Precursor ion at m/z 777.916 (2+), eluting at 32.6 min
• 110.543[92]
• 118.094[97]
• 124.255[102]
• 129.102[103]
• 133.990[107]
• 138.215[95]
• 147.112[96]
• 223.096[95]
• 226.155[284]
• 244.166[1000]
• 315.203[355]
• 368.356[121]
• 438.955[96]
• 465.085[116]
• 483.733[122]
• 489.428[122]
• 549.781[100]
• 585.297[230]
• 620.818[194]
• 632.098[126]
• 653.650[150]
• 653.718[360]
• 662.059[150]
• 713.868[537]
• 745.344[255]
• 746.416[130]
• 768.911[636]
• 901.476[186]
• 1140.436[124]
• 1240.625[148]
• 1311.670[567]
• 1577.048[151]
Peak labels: y1-H2O (129.102) | y1 (147.112) | b2 (226.155) | y2 (244.166) | y3 (315.203) | b14++ (549.781) | b15++ (585.297) | b16++ (620.818) | y18++ (713.868) | prec-H2O++ (768.911) | y11 (901.476) | b16 (1240.625) | b17 (1311.670)
Assignment: KPAGTGAAASSGAAAAAPK
Certainty: 90%
PTMs: none
Calculated mass: 1553.8162 Da
Organism: Drosophila melanogaster
Precursor neutral mass: 1553.817 Da
Order not fixed by the main ion series: A3-A8, A9-A14

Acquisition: The sample was prepared from Drosophila melanogaster. Enzymatic digestion was performed using trypsin. For these measurements the instrument was Q Exactive Plus and fragmentation was done by HCD.